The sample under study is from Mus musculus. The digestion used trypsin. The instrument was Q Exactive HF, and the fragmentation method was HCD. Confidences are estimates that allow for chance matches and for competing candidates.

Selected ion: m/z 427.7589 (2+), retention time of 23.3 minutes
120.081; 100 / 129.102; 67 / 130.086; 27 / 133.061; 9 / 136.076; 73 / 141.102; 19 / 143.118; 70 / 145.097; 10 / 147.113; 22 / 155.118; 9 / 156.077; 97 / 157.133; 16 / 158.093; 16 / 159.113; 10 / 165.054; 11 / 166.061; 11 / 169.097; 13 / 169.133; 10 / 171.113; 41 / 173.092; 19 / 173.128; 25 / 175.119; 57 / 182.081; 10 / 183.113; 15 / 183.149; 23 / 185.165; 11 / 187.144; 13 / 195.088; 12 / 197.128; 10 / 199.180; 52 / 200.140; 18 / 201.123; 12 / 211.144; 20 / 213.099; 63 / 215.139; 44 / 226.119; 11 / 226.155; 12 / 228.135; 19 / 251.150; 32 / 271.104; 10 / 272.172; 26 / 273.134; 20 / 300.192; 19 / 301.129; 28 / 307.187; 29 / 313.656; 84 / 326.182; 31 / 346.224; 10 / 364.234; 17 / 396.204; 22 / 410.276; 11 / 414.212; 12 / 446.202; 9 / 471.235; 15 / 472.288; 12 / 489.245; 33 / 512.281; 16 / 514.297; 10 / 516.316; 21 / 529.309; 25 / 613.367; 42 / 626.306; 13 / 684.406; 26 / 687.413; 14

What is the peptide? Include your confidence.
#1 GLAPLEVR (confidence 95%)

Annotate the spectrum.
a2 143.118
y1-NH3 158.093
b2 171.113
y1 175.119
y5^2 307.187
y4 516.316
y5 613.367
y6 684.406

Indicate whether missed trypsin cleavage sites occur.
Zero missed sites.

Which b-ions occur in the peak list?
b2.

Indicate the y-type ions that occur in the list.
y1, y4, y5 and y6.